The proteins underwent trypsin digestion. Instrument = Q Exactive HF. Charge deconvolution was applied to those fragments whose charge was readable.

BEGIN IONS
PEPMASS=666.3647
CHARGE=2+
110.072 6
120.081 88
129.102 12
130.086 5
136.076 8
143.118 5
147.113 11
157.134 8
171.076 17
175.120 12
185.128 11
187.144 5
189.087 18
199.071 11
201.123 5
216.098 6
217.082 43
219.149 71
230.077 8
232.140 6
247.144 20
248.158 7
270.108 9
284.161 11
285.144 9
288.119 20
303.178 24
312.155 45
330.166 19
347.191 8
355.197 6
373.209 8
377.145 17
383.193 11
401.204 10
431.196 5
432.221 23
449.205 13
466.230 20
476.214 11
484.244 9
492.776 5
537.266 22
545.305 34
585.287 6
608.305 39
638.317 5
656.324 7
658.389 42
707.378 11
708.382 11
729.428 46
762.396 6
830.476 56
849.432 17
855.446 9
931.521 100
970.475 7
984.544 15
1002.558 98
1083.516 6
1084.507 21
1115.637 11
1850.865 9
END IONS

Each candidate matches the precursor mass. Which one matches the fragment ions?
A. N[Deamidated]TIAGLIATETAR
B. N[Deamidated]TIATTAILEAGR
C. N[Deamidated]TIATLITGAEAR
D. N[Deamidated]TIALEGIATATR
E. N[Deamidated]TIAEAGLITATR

B - N[Deamidated]TIATTAILEAGR.

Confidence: 0.98
Peak assignments: 157.134 -> int. IA-CO, 175.120 -> y1, 185.128 -> int. IA, 189.087 -> a2, 199.071 -> b2-H2O, 217.082 -> b2, 232.140 -> y2, 303.178 -> y3, 312.155 -> b3-H2O, 330.166 -> b3, 373.209 -> a4, 383.193 -> b4-H2O, 401.204 -> b4, 432.221 -> y4, 484.244 -> b5-H2O, 492.776 -> y10-H2O(2+), 545.305 -> y5, 585.287 -> b6-H2O, 656.324 -> b7-H2O, 658.389 -> y6, 729.428 -> y7, 830.476 -> y8, 931.521 -> y9, 984.544 -> y10-H2O, 1002.558 -> y10, 1115.637 -> y11